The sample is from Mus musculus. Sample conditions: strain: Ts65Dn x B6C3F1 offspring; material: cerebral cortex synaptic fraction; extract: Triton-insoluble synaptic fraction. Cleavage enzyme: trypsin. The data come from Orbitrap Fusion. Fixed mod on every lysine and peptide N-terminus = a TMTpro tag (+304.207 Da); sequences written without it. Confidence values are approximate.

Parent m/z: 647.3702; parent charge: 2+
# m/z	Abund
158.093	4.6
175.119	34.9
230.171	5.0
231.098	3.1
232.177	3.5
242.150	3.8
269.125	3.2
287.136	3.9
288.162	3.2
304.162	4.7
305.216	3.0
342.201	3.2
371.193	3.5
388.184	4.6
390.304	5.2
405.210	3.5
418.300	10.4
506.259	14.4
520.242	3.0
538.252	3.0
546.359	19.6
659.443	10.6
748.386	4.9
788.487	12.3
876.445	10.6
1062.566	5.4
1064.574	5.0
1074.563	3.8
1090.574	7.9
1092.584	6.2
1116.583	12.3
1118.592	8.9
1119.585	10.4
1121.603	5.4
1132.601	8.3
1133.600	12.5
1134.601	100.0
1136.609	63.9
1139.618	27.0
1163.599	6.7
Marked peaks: y1 175.12, y2 304.16, y3 405.21, y4 506.26, y6 748.39, y7 876.45, b1 418.30, b2 546.36, b3 659.44, b4 788.49, y1-17 158.09, y2-17 287.14, y3-17 388.18, a1 390.30, internal-QLE 371.19, intact tag 305.22
Suggested sequence: LQLETTER [almost certain]
Molecular formula: C49[13C]7H97N13[15N]2O19 | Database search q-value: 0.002 | From protein: Plectin (Plec, Q9QXS1) | Protein positions: 1604-1611 | Protein's organism: Mus musculus | Measured neutral mass: 1292.726 Da | Residues the ladder does not order: none